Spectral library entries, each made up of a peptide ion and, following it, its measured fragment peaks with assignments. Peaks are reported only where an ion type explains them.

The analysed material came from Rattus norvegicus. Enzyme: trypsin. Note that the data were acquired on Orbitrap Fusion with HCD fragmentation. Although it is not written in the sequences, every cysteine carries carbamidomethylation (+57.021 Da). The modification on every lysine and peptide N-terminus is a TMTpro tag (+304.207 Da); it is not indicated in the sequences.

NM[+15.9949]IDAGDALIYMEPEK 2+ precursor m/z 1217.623
305.214 ... 27% cleaved tag
391.263 ... 11% a1
419.257 ... 21% b1
451.320 ... 68% y1
502.294 ... 8% b2-CH4SO
677.415 ... 100% y3
679.377 ... 7% b3
730.405 ... 20% b4-CH4SO
788.445 ... 9% y4-H2O
794.404 ... 13% b4
806.458 ... 14% y4
937.497 ... 15% y5
973.491 ... 12% b7-CH4SO
1037.487 ... 9% b7
1044.529 ... 13% b8-CH4SO
1100.560 ... 15% y6
1108.526 ... 11% b8
1157.611 ... 20% b9-CH4SO
1185.627 ... 12% parent-CH4SO²⁺
1221.609 ... 10% b9
1270.697 ... 11% b10-CH4SO
1334.693 ... 8% b10
Posterior probability: 99%

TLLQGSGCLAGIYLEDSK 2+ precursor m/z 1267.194
305.214 ... 35% cleaved tag
378.267 ... 13% a1
406.262 ... 91% b1
451.320 ... 40% y1
491.351 ... 18% a2
501.336 ... 14% b2-H2O
519.346 ... 95% b2
538.352 ... 100% y2
604.435 ... 19% a3
632.430 ... 82% b3
653.379 ... 45% y3
732.494 ... 9% a4
760.489 ... 64% b4
782.421 ... 33% y4
817.510 ... 21% b5
876.548 ... 8% a6
895.506 ... 33% y5
904.543 ... 16% b6
961.563 ... 11% b7
1058.569 ... 47% y6
1093.599 ... 12% a8
1121.593 ... 27% b8
1171.651 ... 7% y7
1206.685 ... 6% a9
1228.675 ... 25% y8
1234.679 ... 18% b9
1299.710 ... 15% y9
1305.714 ... 21% b10
1362.736 ... 20% b11
1475.822 ... 10% b12
Posterior probability: 99%

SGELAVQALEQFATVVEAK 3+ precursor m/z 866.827
120.081 ... 16% imm. F
200.103 ... 9% int. QA
228.134 ... 17% int. VQ
240.098 ... 11% int. EQ-H2O
243.134 ... 9% int. EL
258.108 ... 12% int. EQ
299.171 ... 12% int. AVQ
305.214 ... 17% cleaved tag
371.193 ... 9% int. LEQ
431.254 ... 62% b2-H2O
442.230 ... 9% int. QALE
451.320 ... 65% y1
522.357 ... 55% y2
578.311 ... 25% b3
651.400 ... 42% y3
691.394 ... 36% b4
750.468 ... 74% y4
762.432 ... 100% b5
849.536 ... 10% y5
861.500 ... 58% b6
950.585 ... 10% y6
951.588 ... 11% y6 M+1
989.558 ... 27% b7
1060.596 ... 22% b8
1061.598 ... 24% b8 M+1
1173.679 ... 11% b9
1174.683 ... 12% b9 M+1
Posterior probability: 99%